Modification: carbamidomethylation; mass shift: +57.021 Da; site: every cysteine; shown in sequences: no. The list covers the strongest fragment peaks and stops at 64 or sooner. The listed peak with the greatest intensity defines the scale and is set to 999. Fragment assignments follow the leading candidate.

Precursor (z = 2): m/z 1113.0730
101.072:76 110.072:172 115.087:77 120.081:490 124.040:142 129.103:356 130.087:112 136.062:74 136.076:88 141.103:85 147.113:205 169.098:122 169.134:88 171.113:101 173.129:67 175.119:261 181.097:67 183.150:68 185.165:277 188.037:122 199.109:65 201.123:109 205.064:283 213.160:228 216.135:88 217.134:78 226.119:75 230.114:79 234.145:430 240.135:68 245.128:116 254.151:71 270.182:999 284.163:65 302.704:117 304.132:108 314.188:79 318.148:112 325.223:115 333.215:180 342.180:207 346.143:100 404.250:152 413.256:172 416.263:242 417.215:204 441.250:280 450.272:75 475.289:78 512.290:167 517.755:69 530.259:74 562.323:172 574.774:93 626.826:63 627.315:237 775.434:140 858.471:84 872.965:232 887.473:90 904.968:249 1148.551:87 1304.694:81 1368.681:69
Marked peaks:
- immonium F, 120.081
- y1-H2O, 129.103
- y1-NH3, 130.087
- y1, 147.113
- internal-LG, 171.113
- a2, 185.165
- internal-GM[+15.9949], 205.064
- b2, 213.160
- y2-H2O, 216.135
- internal-PF-CO, 217.134
- internal-SAA, 230.114
- y2, 234.145
- internal-PF, 245.128
- b3, 270.182
- internal-LGM[+15.9949], 318.148
- y3, 333.215
- internal-PPF, 342.180
- y4, 404.250
- b4, 417.215
- internal-PPFV, 441.250
- b5-CH4SO, 450.272
- y5, 475.289
- internal-PPFVA, 512.290
- internal-PFVAD, 530.259
- y6, 562.323
- internal-PPFVAD, 627.315
- y9, 775.434
- y10-CH4SO, 858.471
- y18-CH4SO^2, 872.965
- y18^2, 904.968
- y14-CH4SO, 1304.694
- y14, 1368.681
Proposed peptide: VLGM[+15.9949]PPFVADFLM[+15.9949]GGVSAAVSK (almost certain, 99%)
Modifications: oxidation on M4 and oxidation on M13; Share of listed intensity explained: 67%; From protein: ADP,ATP carrier protein (aac, P02723); Location: 7-28; Taxon: Neurospora crassa

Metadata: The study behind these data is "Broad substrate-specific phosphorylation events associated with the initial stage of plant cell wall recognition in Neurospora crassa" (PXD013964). Source organism: Neurospora crassa. Proteolytic enzyme: trypsin. Mass spectrometer used: Q Exactive.